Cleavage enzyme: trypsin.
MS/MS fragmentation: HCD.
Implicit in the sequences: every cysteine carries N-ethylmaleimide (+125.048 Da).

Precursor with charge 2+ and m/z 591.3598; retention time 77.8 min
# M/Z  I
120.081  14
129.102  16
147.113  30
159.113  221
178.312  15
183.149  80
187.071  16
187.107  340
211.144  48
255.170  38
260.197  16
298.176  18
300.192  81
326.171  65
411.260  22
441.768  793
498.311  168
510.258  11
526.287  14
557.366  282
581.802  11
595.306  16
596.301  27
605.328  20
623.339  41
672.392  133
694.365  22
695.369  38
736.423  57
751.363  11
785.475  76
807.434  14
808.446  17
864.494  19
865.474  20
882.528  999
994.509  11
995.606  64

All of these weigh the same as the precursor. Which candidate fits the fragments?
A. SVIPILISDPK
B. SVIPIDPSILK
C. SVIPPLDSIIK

Answer: B

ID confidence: very high
Annotated peaks: y8 882.528, y8^2 441.768, b2 187.107, y5 557.366, a2 159.113, y9^2 498.311, y6 672.392, b3 300.192, IP-CO internal 183.149, y7 785.475, PID internal 326.171, y9 995.606, IP internal 211.144, PIDPSI internal 623.339, y1 147.113, PSIL internal 411.260, PSI internal 298.176, y1-H2O 129.102, y2 260.197, PIDPS internal 510.258